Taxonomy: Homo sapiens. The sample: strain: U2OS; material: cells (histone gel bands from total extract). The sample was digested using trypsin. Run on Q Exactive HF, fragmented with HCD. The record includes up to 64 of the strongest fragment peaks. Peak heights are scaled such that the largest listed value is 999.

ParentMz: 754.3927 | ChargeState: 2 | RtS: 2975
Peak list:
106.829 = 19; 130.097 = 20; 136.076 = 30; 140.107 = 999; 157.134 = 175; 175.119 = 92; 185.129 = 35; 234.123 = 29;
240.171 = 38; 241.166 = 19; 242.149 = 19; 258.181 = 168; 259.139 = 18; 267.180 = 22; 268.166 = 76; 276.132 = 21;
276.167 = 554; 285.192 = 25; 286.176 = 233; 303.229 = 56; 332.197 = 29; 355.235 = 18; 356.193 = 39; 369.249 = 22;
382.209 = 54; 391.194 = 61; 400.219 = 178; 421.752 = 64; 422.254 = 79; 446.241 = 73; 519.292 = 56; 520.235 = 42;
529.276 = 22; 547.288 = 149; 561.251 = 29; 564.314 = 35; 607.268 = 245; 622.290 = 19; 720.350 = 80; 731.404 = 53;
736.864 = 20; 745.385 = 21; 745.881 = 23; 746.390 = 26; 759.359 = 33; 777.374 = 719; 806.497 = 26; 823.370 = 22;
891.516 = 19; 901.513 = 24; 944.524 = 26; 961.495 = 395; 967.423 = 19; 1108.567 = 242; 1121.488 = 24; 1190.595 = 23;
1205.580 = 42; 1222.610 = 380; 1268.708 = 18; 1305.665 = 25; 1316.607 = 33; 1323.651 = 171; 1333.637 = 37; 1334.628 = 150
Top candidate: K(+56.03)TNFK(+56.03)GLSEDTR, probable, 85%
Modified residues: propionylation on K1 and propionylation on K5
Formula: C65H106N18O23
Calculated monoisotopic mass: 1506.7678 Da
Intensity explained: 68%
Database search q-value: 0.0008
Protein: PHD finger protein 6 (PHF6, Q8IWS0)
Residues: 169-180
Organism: Homo sapiens
Stretches of unproven order: none
Assigned peaks: 175.119 [y1]; 276.167 [y2]; 391.194 [y3]; 520.235 [y4]; 607.268 [y5]; 720.350 [y6]; 777.374 [y7]; 961.495 [y8]; 1108.567 [y9]; 1222.610 [y10]; 1323.651 [y11]; 286.176 [b2]; 400.219 [b3]; 547.288 [b4]; 731.404 [b5]; 901.513 [b7]; 259.139 [y2-NH3]; 759.359 [y7-H2O]; 1205.580 [y10-NH3]; 268.166 [b2-H2O]; 382.209 [b3-H2O]; 529.276 [b4-H2O]; 157.134 [a1]; 258.181 [a2]; 519.292 [a4]; 745.385 [precursor-H2O 2+]; 745.881 [precursor-NH3 2+]; 242.149 [int K(+56.03)G]; 332.197 [int FK(+56.03)]; 355.235 [int K(+56.03)GL]; 446.241 [int NFK(+56.03)]